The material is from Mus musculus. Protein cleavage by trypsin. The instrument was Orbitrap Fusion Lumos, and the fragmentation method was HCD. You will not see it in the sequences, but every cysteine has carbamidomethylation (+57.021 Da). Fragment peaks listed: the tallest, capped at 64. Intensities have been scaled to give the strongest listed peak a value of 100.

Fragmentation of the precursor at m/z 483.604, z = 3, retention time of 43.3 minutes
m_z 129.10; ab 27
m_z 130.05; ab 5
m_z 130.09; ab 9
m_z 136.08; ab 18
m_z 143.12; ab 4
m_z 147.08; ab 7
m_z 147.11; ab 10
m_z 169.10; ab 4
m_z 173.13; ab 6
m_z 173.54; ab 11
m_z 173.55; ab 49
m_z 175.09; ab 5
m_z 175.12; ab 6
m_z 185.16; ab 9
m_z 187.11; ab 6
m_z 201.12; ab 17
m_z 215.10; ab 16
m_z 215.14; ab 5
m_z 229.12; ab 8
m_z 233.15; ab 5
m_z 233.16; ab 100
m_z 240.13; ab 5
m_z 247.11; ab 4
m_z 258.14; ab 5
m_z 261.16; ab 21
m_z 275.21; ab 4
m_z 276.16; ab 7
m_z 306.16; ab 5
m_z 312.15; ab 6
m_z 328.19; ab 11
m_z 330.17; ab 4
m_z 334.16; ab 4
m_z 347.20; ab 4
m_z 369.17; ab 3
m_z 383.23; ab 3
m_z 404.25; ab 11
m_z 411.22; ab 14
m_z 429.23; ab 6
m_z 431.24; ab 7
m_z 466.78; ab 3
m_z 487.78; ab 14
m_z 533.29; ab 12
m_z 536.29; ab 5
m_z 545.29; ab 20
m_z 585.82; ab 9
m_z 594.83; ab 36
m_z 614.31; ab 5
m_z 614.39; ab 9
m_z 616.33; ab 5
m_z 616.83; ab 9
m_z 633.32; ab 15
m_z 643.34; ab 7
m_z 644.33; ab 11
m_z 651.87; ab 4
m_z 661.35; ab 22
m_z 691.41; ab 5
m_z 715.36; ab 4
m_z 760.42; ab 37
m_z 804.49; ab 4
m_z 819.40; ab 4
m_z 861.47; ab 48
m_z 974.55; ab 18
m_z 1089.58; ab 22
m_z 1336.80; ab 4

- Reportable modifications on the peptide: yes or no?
  None.

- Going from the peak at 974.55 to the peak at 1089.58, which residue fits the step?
  The spacing comes out at 115.03. That corresponds to aspartate (D), residue mass 115.03.

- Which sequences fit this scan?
  FIVDLTVQEKEK (firm, 99%)

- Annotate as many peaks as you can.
  233.16 -> a2+ | 861.47 -> y7+ | 760.42 -> y6+ | 594.83 -> y10++ | 129.10 -> y1-H2O+ | 1089.58 -> y9+ | 661.35 -> y5+ | 261.16 -> b2+ | 545.29 -> y9++ | 974.55 -> y8+ | 201.12 -> internal TV | 215.10 -> internal VD | 487.78 -> y8++ | 533.29 -> y4+ | 404.25 -> y3+ | 328.19 -> internal IVD | 644.33 -> y5-NH3+ | 147.11 -> y1+ | 585.82 -> y10-H2O++ | 130.09 -> y1-NH3+ | 229.12 -> internal DL | 276.16 -> y2+ | 643.34 -> y5-H2O+ | 431.24 -> y7++ | 312.15 -> internal DLT-H2O | 429.23 -> internal VDLT | 187.11 -> internal VD-CO | 173.13 -> internal TV-CO | 536.29 -> y9-H2O++ | 215.14 -> internal LT | 258.14 -> y2-H2O+ | 330.17 -> internal DLT

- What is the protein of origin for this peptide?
  Eukaryotic translation elongation factor 1 epsilon-1 (Eef1e1, Q9D1M4), residues 127 to 138.

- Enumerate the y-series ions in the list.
  y1, y2, y3, y4, y5, y6, y7, y8, y9 and y10.

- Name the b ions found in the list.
  b2.